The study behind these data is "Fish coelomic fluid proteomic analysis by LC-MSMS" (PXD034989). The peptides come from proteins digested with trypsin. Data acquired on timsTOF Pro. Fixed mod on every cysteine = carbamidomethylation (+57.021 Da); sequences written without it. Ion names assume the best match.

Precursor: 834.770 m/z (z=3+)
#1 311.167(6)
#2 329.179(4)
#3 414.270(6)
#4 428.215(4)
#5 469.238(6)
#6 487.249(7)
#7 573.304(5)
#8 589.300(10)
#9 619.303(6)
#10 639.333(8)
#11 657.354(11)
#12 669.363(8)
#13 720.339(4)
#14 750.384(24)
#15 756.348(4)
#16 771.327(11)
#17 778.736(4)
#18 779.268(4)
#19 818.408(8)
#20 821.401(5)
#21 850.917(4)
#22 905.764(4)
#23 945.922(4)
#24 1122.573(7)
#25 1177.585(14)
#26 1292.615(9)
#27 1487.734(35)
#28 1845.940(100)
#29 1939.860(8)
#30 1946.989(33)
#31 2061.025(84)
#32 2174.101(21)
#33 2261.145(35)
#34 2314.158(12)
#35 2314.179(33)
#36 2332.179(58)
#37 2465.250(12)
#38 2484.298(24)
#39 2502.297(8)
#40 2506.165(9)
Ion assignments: 311.17 (b4-H2O+) | 329.18 (b4+) | 428.22 (internal-DPSK) | 589.30 (y10++) | 657.35 (b7+) | 669.36 (internal-PLFPVD) | 750.38 (y6+) | 818.41 (y14++) | 1122.57 (y20-NH3++) | 1177.59 (y10+) | 1292.62 (y11+) | 1845.94 (y16+) | 1946.99 (y17+) | 2061.03 (y18+) | 2174.10 (y19+) | 2261.15 (y20+) | 2314.18 (y21-H2O+) | 2332.18 (y21+) | 2502.30 (p+)
Leading candidate: AVASLNTPLFPVDPSKDPMDFLK
Assignment confidence: fairly confident, 90%
Chemical formula: C115H180N26O34S
Monoisotopic mass: 2501.2876 Da
Explained intensity: 72%
Bonds covered: 10 of 22
Neutral mass: 2501.288 Da
Residues whose order the peaks leave open: A1-V2, P8-L9, F10-V12, P14-D17, P18-K23